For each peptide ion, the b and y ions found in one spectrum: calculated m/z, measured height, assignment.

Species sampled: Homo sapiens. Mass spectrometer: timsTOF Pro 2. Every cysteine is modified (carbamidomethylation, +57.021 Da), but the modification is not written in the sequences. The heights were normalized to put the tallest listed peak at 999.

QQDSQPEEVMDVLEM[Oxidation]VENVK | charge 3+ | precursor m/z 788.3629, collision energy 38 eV
459.183(488)[b4] 489.267(131)[y4] 538.786(779)[y9^2] 587.242(971)[b5] 588.335(999)[y5]
661.820(661)[y11^2] 735.371(727)[y6] 775.876(549)[y13^2] 813.337(502)[b7] 864.413(380)[y7]
888.923(737)[y15^2] 942.380(502)[b8] 977.497(839)[y8] 1041.448(249)[b9] 1076.566(366)[y9]
1191.593(356)[y10] 1287.516(56)[b11] 1386.584(535)[b12] 1421.701(535)[y12]

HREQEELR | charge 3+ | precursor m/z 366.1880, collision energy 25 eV
212.109(999)[b3^2] 276.138(759)[b4^2] 288.203(593)[y2] 405.180(362)[b6^2] 417.246(916)[y3]
480.249(793)[y7^2] 546.288(583)[y4] 551.268(920)[b4] 674.347(877)[y5] 680.311(166)[b5]
803.389(578)[y6]

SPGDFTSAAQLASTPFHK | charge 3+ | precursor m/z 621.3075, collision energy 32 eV
284.172(593)[y2] 394.208(372)[y7^2] 450.751(602)[y8^2] 504.209(354)[b5] 514.780(197)[y9^2]
528.293(421)[y4] 550.298(520)[y10^2] 605.257(197)[b6] 629.333(351)[y12^2] 629.341(300)[y5]
692.289(357)[b7] 716.373(999)[y6] 753.391(451)[y14^2] 763.326(608)[b8] 787.410(699)[y7]
810.904(300)[y15^2] 834.363(369)[b9] 839.415(342)[y16^2] 900.494(279)[y8] 962.421(288)[b10]
1075.505(154)[b11] 1099.589(309)[y10]

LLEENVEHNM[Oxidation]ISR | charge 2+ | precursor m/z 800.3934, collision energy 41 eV
262.151(647)[y2] 485.261(589)[b4] 522.270(841)[y4] 636.313(532)[y5] 698.372(841)[b6]
773.372(999)[y6] 902.415(712)[y7] 1001.483(905)[y8] 1115.526(963)[y9]

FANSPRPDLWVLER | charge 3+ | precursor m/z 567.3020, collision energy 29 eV
333.156(283)[b3] 417.246(428)[y3] 516.314(625)[y4] 640.859(645)[y10^2] 684.375(385)[y11^2]
741.397(999)[y12^2] 776.915(300)[y13^2] 815.477(334)[y6]

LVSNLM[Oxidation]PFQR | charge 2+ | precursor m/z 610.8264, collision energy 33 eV
414.235(565)[b4] 450.246(198)[y3] 527.319(413)[b5] 547.299(801)[y4] 674.354(595)[b6]
694.334(999)[y5] 807.418(846)[y6] 921.461(326)[y7] 1008.493(706)[y8] 1107.562(272)[y9]

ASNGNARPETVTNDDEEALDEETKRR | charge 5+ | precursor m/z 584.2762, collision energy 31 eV
330.141(240)[b4] 345.206(353)[y5^2] 409.728(486)[y6^2] 467.241(999)[y7^2] 523.783(353)[y8^2]
549.270(434)[b11^2] 559.302(441)[y9^2] 560.363(267)[y4] 623.823(537)[y10^2] 671.322(152)[b7]
688.344(650)[y11^2] 689.405(252)[y5] 745.858(436)[y12^2] 803.371(201)[y13^2] 818.448(276)[y6]
860.393(246)[y14^2] 910.917(304)[y15^2] 936.404(96)[b18^2] 960.451(289)[y16^2]

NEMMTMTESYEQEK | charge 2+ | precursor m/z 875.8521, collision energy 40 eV
244.093(693)[b2] 375.133(956)[b3] 506.174(457)[b4] 533.257(666)[y4] 607.221(430)[b5]
696.320(403)[y5] 783.352(564)[y6] 839.310(311)[b7] 912.395(999)[y7] 968.352(473)[b8]
1013.442(580)[y8] 1055.384(161)[b9] 1144.483(500)[y9] 1245.530(478)[y10] 1376.571(585)[y11]
1507.611(414)[y12]